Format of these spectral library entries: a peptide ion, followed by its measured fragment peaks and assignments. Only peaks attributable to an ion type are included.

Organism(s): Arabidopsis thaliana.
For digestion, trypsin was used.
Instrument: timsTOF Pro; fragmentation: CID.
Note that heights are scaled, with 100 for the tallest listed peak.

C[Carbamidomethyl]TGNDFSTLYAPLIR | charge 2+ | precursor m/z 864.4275
234.093/2 a2
262.089/2 b2
287.103/2 GND internal
301.100/1 b3-H2O
319.110/2 b3
388.149/1 TGND internal
405.162/2 a4
433.157/5 b4
498.348/48 y4
530.180/3 b5-H2O
531.159/8 b5-NH3
548.182/18 b5
569.384/45 y5
667.259/3 a6
677.243/5 b6-H2O
678.228/10 b6-NH3
695.256/12 b6
732.448/43 y6
754.294/3 a7
782.280/4 b7
845.535/23 y7
866.318/4 b8-NH3
946.581/21 y8
978.404/10 b9-H2O
996.422/9 b9
1033.615/38 y9
1141.461/2 b10-H2O
1159.487/7 b10
1180.689/8 y10
1212.499/3 b11-H2O
1230.536/4 b11
1295.719/3 y11
1466.780/2 y13
1549.825/4 y14-H2O
1567.835/4 y14
1727.871/100 precursor
Confidence: 99%

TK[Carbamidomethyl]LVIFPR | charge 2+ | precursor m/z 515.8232
241.161/2 b4-H2O²⁺
269.161/2 b2-H2O
270.147/19 b2-NH3
272.177/8 y2
382.250/1 b3-H2O
400.258/7 b3
402.220/16 y3-NH3
419.249/16 y3
465.305/8 y7²⁺
499.330/6 b4
506.830/3 precursor-H2O²⁺
532.332/17 y4
614.381/3 y5-NH3
631.403/46 y5
727.456/4 y6-NH3
744.485/100 y6
759.492/2 b6
Confidence: 85%